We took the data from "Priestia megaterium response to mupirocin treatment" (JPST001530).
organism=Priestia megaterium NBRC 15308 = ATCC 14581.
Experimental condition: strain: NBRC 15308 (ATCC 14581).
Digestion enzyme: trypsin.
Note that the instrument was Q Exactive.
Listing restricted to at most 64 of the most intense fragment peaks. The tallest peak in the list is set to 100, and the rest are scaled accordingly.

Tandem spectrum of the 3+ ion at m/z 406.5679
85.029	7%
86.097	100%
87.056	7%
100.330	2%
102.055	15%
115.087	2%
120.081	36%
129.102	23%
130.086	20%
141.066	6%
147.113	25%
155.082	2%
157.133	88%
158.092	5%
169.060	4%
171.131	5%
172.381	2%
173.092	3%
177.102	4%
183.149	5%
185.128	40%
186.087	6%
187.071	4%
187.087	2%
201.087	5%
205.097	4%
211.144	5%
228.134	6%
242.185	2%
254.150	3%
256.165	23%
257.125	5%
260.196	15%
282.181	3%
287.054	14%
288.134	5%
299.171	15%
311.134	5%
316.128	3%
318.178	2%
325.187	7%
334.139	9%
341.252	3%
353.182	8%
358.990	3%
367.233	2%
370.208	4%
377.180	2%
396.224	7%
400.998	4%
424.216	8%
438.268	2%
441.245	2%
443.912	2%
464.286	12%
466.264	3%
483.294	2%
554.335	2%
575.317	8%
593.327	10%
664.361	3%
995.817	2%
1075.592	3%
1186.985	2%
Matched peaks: y1 +K = 147.11; y2 +L = 260.20; y4 +GF = 464.29; y5 +E = 593.33; y6 +A = 664.36; b2 +AL = 185.13; b3 +A = 256.17; b5 +LN = 483.29; b6 +A = 554.34; y1-18 = 129.10; y1-17 = 130.09; y2-18 = 242.19; y5-18 = 575.32; b5-17 = 466.26; a2 = 157.13; int. NA-28 = 158.09; int. EG-18 = 169.06; int. AE-28 = 173.09; int. GF-28 = 177.10; int. NA = 186.09; int. EG = 187.07; int. AE = 201.09; int. GF = 205.10; int. LN = 228.13; int. NAA = 257.13; int. ALN = 299.17; int. EGF-18 = 316.13; int. GFL = 318.18; int. EGF = 334.14; int. ALNA = 370.21; immonium L/I = 86.10; immonium N = 87.06; immonium E = 102.06; immonium F = 120.08
Sequence: ALALNAAEGFLK
Estimated probability: 98%
Alternatives: -
PTMs: none; Theoretical neutral mass: 1216.6816 Da; Mass error: +0.2 ppm; Backbone bonds with an ion: 8 of 11; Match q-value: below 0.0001; From protein: Dihydrolipoyl dehydrogenase (lpdA, A0A0B6AH20); Residues: 389-400